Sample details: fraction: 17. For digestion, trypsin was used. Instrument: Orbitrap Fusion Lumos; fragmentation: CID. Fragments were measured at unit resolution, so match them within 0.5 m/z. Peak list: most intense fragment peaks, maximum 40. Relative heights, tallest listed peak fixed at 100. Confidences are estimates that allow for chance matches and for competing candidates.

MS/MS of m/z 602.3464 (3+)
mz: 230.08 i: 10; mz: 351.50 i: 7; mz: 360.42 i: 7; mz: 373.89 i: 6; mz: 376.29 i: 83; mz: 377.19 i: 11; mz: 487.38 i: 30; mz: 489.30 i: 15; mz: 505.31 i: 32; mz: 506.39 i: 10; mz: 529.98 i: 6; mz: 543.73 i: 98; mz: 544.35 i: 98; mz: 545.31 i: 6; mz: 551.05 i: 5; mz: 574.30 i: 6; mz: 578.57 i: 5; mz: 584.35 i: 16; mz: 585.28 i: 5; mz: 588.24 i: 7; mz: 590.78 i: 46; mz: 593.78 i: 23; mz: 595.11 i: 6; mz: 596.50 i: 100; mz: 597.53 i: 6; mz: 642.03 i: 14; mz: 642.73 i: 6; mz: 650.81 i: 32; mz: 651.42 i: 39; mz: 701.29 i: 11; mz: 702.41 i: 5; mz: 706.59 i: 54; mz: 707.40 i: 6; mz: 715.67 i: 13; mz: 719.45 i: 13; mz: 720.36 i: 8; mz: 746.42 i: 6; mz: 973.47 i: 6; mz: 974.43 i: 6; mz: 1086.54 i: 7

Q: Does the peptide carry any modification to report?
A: Yes, record a TMT 6/10/11-plex tag on the N-terminus, carbamidomethylation on C3 and a TMT 6/10/11-plex tag on K11.

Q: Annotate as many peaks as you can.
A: y1 +K[+229.1629] (376.29), y2 +E (505.31), y4 +LT (719.45), y4^2 (360.42), b4 (746.42), b6 +LN (973.47), b7 +L (1086.54), b7^2 (543.73), b9^2 +LT (650.81), b10^2 +E (715.67), y3-H2O (588.24), y4-H2O (701.29), b9-H2O^2 (642.03), b10-H2O^2 (706.59), b6^2 or y2-H2O (487.38), parent-H2O^3 (596.50), y1 isotope (377.19), y2 isotope (506.39)

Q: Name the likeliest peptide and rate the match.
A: {"[+229.1629]-ENC[+57.0215]ILNLLTEK[+229.1629]": "very strong, 99%"}